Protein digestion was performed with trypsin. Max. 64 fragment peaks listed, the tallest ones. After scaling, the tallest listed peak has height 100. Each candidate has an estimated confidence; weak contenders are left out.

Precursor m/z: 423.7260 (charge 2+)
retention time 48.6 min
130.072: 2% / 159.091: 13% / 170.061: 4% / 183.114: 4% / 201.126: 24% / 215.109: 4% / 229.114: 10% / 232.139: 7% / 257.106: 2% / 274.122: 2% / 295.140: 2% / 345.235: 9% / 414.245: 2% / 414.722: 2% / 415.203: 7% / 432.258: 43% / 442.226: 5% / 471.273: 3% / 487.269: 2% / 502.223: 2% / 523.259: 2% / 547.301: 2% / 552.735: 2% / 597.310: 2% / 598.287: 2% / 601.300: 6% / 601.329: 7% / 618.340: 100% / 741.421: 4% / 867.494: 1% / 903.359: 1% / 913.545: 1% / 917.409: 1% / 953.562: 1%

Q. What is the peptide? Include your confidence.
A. DLWSLGR
Assignment confidence: 98%

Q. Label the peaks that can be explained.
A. 618.340 is y5; 432.258 is y4; 201.126 is a2; 159.091 is imm. W; 229.114 is b2; 415.203 is b3; 232.139 is y2; 601.300 is y5-NH3; 414.245 is y4-H2O; 414.722 is p-H2O++; 502.223 is b4; 597.310 is b5-H2O